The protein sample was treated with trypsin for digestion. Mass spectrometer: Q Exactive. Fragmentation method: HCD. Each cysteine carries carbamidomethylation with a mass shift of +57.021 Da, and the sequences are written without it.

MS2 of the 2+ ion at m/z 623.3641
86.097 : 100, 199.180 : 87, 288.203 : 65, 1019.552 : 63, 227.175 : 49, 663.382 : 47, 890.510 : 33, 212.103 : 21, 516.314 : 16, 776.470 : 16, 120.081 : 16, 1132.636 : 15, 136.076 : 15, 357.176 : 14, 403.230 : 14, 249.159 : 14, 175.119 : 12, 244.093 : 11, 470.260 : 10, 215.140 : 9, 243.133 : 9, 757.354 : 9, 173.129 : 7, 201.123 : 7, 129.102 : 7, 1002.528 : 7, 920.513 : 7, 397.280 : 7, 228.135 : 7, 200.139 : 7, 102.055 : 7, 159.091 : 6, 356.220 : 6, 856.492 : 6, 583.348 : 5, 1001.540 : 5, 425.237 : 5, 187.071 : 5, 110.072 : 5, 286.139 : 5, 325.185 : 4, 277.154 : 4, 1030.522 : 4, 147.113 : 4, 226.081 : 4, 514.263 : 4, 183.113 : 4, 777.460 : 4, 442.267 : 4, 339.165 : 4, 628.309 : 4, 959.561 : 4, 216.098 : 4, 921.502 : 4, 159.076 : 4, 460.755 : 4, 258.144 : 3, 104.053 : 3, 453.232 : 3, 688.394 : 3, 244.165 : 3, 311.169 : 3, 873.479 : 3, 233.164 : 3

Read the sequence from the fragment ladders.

A neutral mass of 1244.714 Da follows from the precursor at m/z 623.3641 with charge 2+.

y ladder (C-terminus first), start = water + proton (19.018):
y1 175.119: +156.101 = R
y2 288.203: +113.084 = L/I
y3 403.230: +115.027 = D
y4 516.314: +113.084 = L/I
y5 663.382: +147.068 = F
y6 776.470: +113.088 = L/I
y7 890.510: +114.040 = N
y8 1019.552: +129.042 = E
y9 1132.636: +113.084 = L/I
Whole peptide (MH+) minus the last y ion: 113.08 = L/I

b ladder as read from the N-terminus, with a proton (1.007) as the base:
b2 227.175: +226.168 = tentatively L/I + L/I
b3 356.220: +129.045 = E
b4 470.260: +114.040 = N
b5 583.348: +113.088 = L/I

The match is ILENLFIDLR (calculated mass 1244.713 Da). Telling L from I takes more than these masses.

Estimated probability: 0.99
Interpreted peaks: {"y1": 175.12, "y2": 288.20, "y3": 403.23, "y4": 516.31, "y5": 663.38, "y6": 776.47, "y7": 890.51, "y8": 1019.55, "y9": 1132.64, "b2": 227.18, "b3": 356.22, "b4": 470.26, "b5": 583.35, "y7-17": 873.48, "y8-18": 1001.54, "y8-17": 1002.53, "b4-17": 453.23, "a2": 199.18, "a4": 442.27, "NL-28 internal": 200.14, "LE-28 internal": 215.14, "EN-28 internal": 216.10, "EN-18 internal": 226.08, "NL internal": 228.14, "LE internal": 243.13, "EN internal": 244.09, "LEN-18 internal": 339.17, "LEN internal": 357.18, "imm L/I": 86.10, "imm E": 102.06, "imm F": 120.08}